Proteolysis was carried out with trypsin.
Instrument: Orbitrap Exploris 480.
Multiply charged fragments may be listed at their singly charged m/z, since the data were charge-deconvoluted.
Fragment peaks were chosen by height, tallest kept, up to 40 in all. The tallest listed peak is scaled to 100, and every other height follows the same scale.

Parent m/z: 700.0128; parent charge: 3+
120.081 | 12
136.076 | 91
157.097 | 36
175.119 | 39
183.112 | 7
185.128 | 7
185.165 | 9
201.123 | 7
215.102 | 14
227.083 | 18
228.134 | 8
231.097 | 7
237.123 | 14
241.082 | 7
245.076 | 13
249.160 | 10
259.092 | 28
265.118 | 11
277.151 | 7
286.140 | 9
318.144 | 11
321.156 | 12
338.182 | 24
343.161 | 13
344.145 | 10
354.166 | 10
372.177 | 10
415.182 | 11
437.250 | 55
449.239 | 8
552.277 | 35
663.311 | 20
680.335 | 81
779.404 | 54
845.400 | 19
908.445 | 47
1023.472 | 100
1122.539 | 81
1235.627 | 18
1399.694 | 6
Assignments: [(136.08, "Imm-Y"), (157.10, "b2"), (175.12, "y1"), (185.13, "internal LA"), (215.10, "internal VD"), (228.13, "internal VQ"), (231.10, "internal EE-CO"), (237.12, "internal TY-CO"), (241.08, "internal EE-H2O"), (245.08, "internal DE"), (259.09, "internal EE"), (265.12, "internal TY"), (286.14, "b3"), (321.16, "y2-NH3"), (338.18, "y2"), (343.16, "internal VQD"), (344.15, "internal VDE"), (354.17, "internal EEL-H2O"), (372.18, "internal EEL"), (415.18, "b4"), (437.25, "y3"), (449.24, "internal LATY"), (552.28, "y4"), (663.31, "y5-NH3"), (680.34, "y5"), (779.40, "y6"), (845.40, "b8-H2O"), (908.45, "y7"), (1023.47, "y8"), (1122.54, "y9"), (1235.63, "y10")]
Match: GVEELATYIVDEVQDVYR
Match confidence: almost certain, 99%
Mods: none | Calculated monoisotopic mass: 2097.0266 Da | Backbone bonds with an ion: 13 of 17 | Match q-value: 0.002